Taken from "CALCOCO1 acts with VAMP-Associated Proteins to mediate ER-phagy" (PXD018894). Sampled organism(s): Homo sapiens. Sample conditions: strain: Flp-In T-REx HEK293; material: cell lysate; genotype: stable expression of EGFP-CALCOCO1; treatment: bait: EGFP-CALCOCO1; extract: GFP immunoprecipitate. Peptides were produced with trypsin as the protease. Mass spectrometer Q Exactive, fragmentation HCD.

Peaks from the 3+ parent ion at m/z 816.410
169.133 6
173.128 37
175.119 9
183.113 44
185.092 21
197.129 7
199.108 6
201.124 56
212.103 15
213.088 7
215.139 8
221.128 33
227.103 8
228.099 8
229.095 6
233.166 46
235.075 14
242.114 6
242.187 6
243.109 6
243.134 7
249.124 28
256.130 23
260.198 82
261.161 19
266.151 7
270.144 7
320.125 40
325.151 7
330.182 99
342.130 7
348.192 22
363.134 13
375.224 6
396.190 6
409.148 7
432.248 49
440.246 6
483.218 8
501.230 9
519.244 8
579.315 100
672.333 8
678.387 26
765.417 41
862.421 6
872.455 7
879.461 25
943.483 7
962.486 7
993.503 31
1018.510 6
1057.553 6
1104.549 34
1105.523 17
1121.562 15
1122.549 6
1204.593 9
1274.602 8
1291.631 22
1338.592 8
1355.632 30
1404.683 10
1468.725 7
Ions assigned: [(260.198, "y2+ +LK"), (375.224, "y3+ +D"), (432.248, "y4+ +G"), (579.315, "y5+ +F"), (678.387, "y6+ +V"), (765.417, "y7+ +S"), (879.461, "y8+ +N"), (993.503, "y9+ +N"), (1121.562, "y10+ +Q"), (1355.632, "y12+ +SM(ox)"), (1468.725, "y13+ +L"), (201.124, "b2+ +VT"), (348.192, "b3+ +F"), (242.187, "y2-H2O+"), (1104.549, "y10-NH3+"), (1204.593, "y11-CH4SO+"), (1291.631, "y12-CH4SO+"), (1338.592, "y12-NH3+"), (183.113, "b2-H2O+"), (330.182, "b3-H2O+"), (173.128, "a2+"), (221.128, "internal TF-CO"), (229.095, "internal NN"), (233.166, "internal FL-CO"), (235.075, "internal SM(ox)"), (243.109, "internal QN"), (249.124, "internal TF"), (261.161, "internal FL"), (320.125, "internal FGD"), (363.134, "internal SM(ox)Q")]
First choice: VTFLSSATTALSM(ox)QNNSVFGDLK (0.99)
Mods: oxidation on M13
Molecular formula: C106H171N27O37S
Calculated monoisotopic mass: 2446.2050 Da
Share of listed intensity explained: 77%
Bond coverage: 13 of 22
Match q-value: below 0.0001
Observed mass: 2446.208 Da